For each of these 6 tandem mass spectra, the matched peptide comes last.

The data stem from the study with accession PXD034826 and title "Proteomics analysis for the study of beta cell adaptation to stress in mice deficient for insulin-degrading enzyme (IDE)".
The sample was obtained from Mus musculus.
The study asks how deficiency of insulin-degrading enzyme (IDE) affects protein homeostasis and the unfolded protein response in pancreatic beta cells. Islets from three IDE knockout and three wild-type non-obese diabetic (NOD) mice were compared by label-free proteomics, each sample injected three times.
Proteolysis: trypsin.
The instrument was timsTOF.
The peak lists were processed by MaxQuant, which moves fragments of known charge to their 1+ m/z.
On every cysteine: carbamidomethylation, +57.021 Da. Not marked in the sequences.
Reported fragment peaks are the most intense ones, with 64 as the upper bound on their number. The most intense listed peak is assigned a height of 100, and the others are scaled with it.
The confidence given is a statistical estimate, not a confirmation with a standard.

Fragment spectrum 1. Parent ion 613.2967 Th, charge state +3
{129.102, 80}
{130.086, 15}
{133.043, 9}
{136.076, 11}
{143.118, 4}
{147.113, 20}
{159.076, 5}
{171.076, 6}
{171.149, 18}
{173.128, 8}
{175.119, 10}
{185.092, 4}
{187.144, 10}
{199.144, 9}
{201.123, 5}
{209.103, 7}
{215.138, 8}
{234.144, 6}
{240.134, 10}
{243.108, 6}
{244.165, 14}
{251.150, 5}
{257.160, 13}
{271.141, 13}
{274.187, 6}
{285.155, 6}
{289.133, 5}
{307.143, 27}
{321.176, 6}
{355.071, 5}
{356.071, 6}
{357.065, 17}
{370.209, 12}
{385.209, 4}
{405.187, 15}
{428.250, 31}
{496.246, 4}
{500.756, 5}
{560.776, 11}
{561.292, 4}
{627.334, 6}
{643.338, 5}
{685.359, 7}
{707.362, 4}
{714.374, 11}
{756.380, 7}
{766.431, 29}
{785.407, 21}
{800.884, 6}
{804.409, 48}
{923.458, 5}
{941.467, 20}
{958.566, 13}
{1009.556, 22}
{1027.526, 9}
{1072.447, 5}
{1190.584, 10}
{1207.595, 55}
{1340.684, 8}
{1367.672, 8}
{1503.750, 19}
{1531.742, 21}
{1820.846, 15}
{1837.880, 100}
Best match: RRPQLDKDQCAYCK [probable, 90%]
Calculated monoisotopic mass: 1836.8723 Da
Mass error: -2.2 ppm
Intensity explained: 40%
Explained peaks: 129.102 (y1-H2O); 130.086 (y1-NH3); 133.043 (imm(C(cam))); 136.076 (imm(Y)); 147.113 (y1); 289.133 (y2-H2O); 307.143 (y2); 766.431 (b6); 1009.556 (b8); 1072.447 (y8); 1503.750 (a12); 1531.742 (b12); 1837.880 (parent)

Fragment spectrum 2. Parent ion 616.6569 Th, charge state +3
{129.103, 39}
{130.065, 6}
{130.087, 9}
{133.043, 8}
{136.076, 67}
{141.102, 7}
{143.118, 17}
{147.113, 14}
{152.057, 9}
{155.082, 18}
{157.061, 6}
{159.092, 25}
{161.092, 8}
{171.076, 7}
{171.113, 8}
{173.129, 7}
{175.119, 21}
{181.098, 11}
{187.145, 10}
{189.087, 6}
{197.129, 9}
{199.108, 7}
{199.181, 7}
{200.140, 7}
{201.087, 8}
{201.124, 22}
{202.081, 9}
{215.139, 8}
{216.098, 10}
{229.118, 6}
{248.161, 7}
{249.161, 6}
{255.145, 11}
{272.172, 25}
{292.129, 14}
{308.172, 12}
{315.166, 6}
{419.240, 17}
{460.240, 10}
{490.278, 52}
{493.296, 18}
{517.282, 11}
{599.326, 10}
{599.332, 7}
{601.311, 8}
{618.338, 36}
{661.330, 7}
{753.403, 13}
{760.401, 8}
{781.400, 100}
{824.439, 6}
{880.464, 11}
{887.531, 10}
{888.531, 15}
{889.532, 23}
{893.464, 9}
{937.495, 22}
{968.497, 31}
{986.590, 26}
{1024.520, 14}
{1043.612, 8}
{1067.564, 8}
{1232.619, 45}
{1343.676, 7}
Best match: LGHPPPPGASGVYQAFPR [secure, 99%]
Calculated monoisotopic mass: 1846.9479 Da
Mass error: +0.6 ppm
Intensity explained: 58%
Protein: Protein transport protein Sec16A (Sec16a, E9QAT4)
Explained peaks: 136.076 (imm(Y)); 143.118 (a2); 155.082 (int. PG); 171.113 (b2); 175.119 (y1); 216.098 (int. GAS); 255.145 (y2-NH3); 272.172 (y2); 292.129 (int. YQ); 308.172 (b3); 315.166 (int. ASGV); 419.240 (y3); 490.278 (y4); 599.332 (b6); 601.311 (y5-NH3); 618.338 (y5); 753.403 (b8); 781.400 (y6); 824.439 (b9); 880.464 (y7); 893.464 (b10-H2O); 937.495 (y8); 968.497 (b11); 1024.520 (y9); 1067.564 (b12); 1232.619 (y12-NH3)

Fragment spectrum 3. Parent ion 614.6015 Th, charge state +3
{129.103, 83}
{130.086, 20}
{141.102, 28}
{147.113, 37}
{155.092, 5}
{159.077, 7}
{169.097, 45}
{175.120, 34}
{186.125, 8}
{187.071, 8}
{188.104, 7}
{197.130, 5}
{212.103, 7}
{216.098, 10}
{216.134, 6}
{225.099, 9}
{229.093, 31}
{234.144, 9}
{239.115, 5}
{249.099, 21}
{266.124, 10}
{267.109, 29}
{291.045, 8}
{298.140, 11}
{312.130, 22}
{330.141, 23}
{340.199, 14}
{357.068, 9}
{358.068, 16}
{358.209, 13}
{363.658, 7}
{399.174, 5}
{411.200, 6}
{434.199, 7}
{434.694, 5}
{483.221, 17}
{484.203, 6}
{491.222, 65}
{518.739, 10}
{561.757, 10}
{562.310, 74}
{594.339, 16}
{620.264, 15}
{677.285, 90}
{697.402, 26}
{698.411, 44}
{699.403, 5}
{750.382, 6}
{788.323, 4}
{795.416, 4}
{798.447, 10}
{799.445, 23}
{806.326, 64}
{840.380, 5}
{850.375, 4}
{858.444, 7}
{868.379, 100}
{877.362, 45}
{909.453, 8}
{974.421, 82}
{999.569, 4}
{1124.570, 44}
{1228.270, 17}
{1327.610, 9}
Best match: KDEHESAAPAEGEGGSDR [secure, 99%]
Calculated monoisotopic mass: 1840.7824 Da
Mass error: +0.2 ppm
Intensity explained: 54%
Protein: Telomeric repeat-binding factor 2 (Terf2, O35144)
Explained peaks: 141.102 (int. AP-CO); 159.077 (int. SA); 169.097 (int. AP); 175.120 (y1); 187.071 (int. EG); 216.134 (a2); 239.115 (int. EH-CO); 249.099 (int. EH-H2O); 267.109 (int. EH); 298.140 (int. PAE); 330.141 (y7-H2O++); 363.658 (b6++); 399.174 (b7++); 434.199 (y4); 434.694 (b8++); 483.221 (b9++); 484.203 (int. PAEGE); 491.222 (y5); 518.739 (b10++); 620.264 (y6); 677.285 (y7); 788.323 (y8-H2O); 806.326 (y8); 840.380 (a8); 850.375 (b8-H2O); 868.379 (b8); 877.362 (y9); 974.421 (y10)

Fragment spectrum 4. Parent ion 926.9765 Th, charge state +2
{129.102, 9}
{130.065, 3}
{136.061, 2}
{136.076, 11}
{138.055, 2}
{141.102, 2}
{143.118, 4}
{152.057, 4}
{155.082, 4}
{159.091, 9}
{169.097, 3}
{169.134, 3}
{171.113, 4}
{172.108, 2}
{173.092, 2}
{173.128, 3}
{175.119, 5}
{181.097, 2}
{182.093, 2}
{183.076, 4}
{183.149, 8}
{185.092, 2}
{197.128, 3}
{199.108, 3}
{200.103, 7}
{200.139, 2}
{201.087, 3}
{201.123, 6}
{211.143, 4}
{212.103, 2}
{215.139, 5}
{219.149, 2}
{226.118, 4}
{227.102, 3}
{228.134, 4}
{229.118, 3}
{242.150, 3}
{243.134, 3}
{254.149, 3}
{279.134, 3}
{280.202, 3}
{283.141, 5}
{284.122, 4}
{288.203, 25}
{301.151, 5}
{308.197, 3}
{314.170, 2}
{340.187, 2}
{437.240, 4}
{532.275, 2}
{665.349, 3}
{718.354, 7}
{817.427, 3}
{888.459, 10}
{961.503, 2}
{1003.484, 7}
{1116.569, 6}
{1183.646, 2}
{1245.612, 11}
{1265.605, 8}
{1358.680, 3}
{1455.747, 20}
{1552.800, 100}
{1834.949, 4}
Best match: QATPPIELDAVWEDIR [secure, 99%]
Calculated monoisotopic mass: 1851.9367 Da
Mass error: +1.0 ppm
Intensity explained: 75%
Protein: Pre-mRNA-processing factor 40 homolog A (Prpf40a, Q9R1C7)
Explained peaks: 143.118 (int. AV-CO); 155.082 (int. AT-H2O); 159.091 (imm(W)); 171.113 (int. AV); 172.108 (a2); 173.092 (int. AT); 175.119 (y1); 181.097 (int. TP-H2O); 182.093 (b2-H2O); 183.076 (b2-NH3); 183.149 (int. PI-CO); 199.108 (int. TP); 200.103 (b2); 201.123 (int. LD-CO); 211.143 (int. PI); 215.139 (int. IE-CO); 229.118 (int. LD); 243.134 (int. IE); 283.141 (b3-H2O); 284.122 (b3-NH3); 288.203 (y2); 301.151 (b3); 308.197 (int. PPI); 340.187 (int. PIE); 437.240 (int. PPIE); 532.275 (y4); 665.349 (int. PPIELD); 718.354 (y5); 817.427 (y6); 888.459 (y7); 1003.484 (y8); 1116.569 (y9); 1245.612 (y10); 1455.747 (y12); 1552.800 (y13)

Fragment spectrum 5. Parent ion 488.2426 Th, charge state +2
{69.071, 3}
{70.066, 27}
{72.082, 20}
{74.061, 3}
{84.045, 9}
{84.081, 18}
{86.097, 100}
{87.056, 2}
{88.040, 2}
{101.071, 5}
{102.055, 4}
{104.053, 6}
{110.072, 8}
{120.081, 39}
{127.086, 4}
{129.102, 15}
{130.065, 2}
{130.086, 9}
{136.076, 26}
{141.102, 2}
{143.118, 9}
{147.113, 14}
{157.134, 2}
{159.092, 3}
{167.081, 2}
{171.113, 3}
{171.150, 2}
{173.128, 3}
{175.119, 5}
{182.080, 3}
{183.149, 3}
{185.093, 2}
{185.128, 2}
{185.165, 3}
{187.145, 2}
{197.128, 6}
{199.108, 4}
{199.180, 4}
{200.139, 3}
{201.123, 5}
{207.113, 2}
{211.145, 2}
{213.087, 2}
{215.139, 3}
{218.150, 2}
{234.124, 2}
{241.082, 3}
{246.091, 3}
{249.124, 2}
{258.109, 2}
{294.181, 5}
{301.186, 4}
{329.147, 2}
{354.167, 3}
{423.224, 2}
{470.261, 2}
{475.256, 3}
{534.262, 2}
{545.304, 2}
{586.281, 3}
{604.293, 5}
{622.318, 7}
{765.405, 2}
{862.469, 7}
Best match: (pyro)-QEIAQEFK [secure, 99%]
Calculated monoisotopic mass: 974.4709 Da
Mass error: -0.3 ppm
Intensity explained: 54%
Protein: Annexin A5 (Anxa5, P48036)
Explained peaks: 84.045 (a1); 84.081 (imm(K-NH3)); 86.097 (imm(L/I)); 101.071 (imm(Q)); 102.055 (imm(E)); 120.081 (imm(F)); 129.102 (y1-H2O); 130.086 (y1-NH3); 147.113 (y1); 157.134 (int. IA-CO); 185.128 (int. IA); 213.087 (a2); 241.082 (b2); 258.109 (int. QE); 294.181 (y2); 329.147 (int. AQE); 354.167 (b3); 423.224 (y3); 534.262 (y4-NH3); 622.318 (y5)

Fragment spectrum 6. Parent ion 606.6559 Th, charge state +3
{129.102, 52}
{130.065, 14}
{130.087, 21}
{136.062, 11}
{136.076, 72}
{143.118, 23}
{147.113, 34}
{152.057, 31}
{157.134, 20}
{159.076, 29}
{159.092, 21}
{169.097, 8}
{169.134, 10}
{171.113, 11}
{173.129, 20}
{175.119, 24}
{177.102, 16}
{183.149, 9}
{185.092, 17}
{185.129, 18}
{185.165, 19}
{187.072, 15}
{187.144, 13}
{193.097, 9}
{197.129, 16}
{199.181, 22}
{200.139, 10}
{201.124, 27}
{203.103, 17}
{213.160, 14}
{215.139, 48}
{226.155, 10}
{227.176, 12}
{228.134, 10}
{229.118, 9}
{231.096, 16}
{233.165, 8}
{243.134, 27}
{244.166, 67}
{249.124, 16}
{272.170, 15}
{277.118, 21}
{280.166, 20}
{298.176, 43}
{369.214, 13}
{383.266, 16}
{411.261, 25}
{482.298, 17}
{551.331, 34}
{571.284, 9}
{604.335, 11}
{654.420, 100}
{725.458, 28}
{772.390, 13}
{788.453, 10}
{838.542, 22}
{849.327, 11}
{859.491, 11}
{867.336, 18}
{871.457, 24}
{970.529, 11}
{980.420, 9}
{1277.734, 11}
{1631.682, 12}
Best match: TEAESYEGLLAPSLIPK [probable, 90%]
Calculated monoisotopic mass: 1816.9458 Da
Mass error: +0.0 ppm
Intensity explained: 43%
Explained peaks: 129.102 (y1-H2O); 130.087 (y1-NH3); 136.076 (imm(Y)); 147.113 (y1); 203.103 (a2); 226.155 (y2-H2O); 231.096 (b2); 244.166 (y2); 280.166 (int. PSL-H2O); 298.176 (int. PSL); 369.214 (int. LAPS); 411.261 (y8-NH3++); 654.420 (y6); 725.458 (y7); 838.542 (y8); 849.327 (b8-H2O); 867.336 (b8); 980.420 (b9)